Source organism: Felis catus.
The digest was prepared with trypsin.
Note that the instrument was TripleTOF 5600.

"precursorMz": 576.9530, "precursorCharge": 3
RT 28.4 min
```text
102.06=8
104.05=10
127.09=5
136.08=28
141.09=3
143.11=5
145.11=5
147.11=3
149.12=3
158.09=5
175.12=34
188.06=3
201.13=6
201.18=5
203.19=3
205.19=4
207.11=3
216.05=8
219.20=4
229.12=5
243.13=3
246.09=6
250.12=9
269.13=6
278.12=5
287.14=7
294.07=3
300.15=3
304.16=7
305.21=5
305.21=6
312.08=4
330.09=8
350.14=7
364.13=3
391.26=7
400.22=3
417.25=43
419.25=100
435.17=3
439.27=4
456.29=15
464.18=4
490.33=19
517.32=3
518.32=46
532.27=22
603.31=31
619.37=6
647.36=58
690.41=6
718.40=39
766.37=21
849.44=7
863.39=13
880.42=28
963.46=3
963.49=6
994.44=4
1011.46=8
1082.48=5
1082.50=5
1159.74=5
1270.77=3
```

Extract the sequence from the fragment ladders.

The precursor at m/z 576.9530, charge 3+, has a neutral mass of 1727.837 Da.

For the y series, read from the C-terminus and start from water plus a proton (19.018):
y1 175.12: +156.10 = R
y2 304.16: +129.04 = E
y3 417.25: +113.09 = L/I
y4 532.27: +115.02 = D
y5 603.31: +71.04 = A
y6 766.37: +163.06 = Y
y7 880.42: +114.05 = N
y8 1011.46: +131.04 = M
y9 1082.50: +71.04 = A
Mass difference, last y ion to MH+: 646.34 = residues left unassigned

b ladder, starting at 1.007 for a proton, read from the N-terminus:
b1 419.25: +418.24 = N with the terminal +304.21
b2 518.32: +99.07 = V
b3 647.36: +129.04 = E
b4 718.40: +71.04 = A
b5 849.44: +131.04 = M
b6 963.49: +114.05 = N

So the match is [iTRAQ8plex]-NVEAMNYADIER, and its mass works out to 1727.846 Da. Telling L from I takes more than these masses.

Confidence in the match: firm, 99%
Fragment matches: 175.12 y1, 304.16 y2, 417.25 y3, 532.27 y4, 603.31 y5, 766.37 y6, 880.42 y7, 1011.46 y8, 1082.50 y9, 419.25 b1, 518.32 b2, 647.36 b3, 718.40 b4, 849.44 b5, 963.49 b6, 158.09 y1-NH3, 287.14 y2-NH3, 400.22 y3-NH3, 863.39 y7-NH3, 994.44 y8-NH3, 391.26 a1, 490.33 a2, 619.37 a3, 690.41 a4, 201.13 int VE-CO, 229.12 int VE, 243.13 int IE, 246.09 int MN, 250.12 int NY-CO, 278.12 int NY, 300.15 int VEA, 350.14 int YAD, 464.18 int NYAD, 104.05 M immonium, 136.08 Y immonium, 305.21 tag ion